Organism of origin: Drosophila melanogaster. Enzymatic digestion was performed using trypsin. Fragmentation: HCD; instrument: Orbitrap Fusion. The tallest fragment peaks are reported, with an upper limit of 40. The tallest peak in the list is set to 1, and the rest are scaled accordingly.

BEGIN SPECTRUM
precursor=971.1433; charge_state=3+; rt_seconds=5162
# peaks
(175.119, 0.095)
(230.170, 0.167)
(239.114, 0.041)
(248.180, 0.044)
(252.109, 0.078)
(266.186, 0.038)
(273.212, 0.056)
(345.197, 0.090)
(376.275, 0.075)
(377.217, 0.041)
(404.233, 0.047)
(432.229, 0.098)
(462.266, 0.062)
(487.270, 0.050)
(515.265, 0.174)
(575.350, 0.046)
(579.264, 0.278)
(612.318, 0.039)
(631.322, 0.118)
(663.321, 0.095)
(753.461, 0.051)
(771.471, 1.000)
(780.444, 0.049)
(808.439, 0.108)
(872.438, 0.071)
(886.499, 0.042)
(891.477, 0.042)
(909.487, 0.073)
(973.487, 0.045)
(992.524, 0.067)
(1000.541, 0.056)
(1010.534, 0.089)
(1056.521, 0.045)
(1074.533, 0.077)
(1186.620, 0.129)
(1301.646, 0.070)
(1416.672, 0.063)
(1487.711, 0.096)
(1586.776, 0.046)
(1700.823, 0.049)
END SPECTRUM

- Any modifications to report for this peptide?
  Yes. On the peptide: a TMT 6/10/11-plex tag on the N-terminus and oxidation on M3.

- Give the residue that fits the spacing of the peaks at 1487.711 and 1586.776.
  For a gap of 99.065, the match is valine (V), with residue mass 99.068.

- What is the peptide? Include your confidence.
  (tmt)-DSM(ox)PPVTTHNVADDWNDPVLSSIR
Assignment confidence: confident
Runners-up: none in contention

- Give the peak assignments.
  175.119 → y1
462.266 → y4
575.350 → y5
771.471 → y7
886.499 → y8
1000.541 → y9
1186.620 → y10
1301.646 → y11
1416.672 → y12
1487.711 → y13
1586.776 → y14
1700.823 → y15
345.197 → b1
432.229 → b2
579.264 → b3
872.438 → b6
973.487 → b7
1074.533 → b8
663.321 → b10^2
753.461 → y7-H2O
515.265 → b3-CH4SO
612.318 → b4-CH4SO
808.439 → b6-CH4SO
909.487 → b7-CH4SO
1010.534 → b8-CH4SO
1056.521 → b8-H2O
404.233 → a2
239.114 → TH internal
252.109 → HN internal
230.170 → cleaved tag

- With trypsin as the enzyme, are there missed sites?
  None.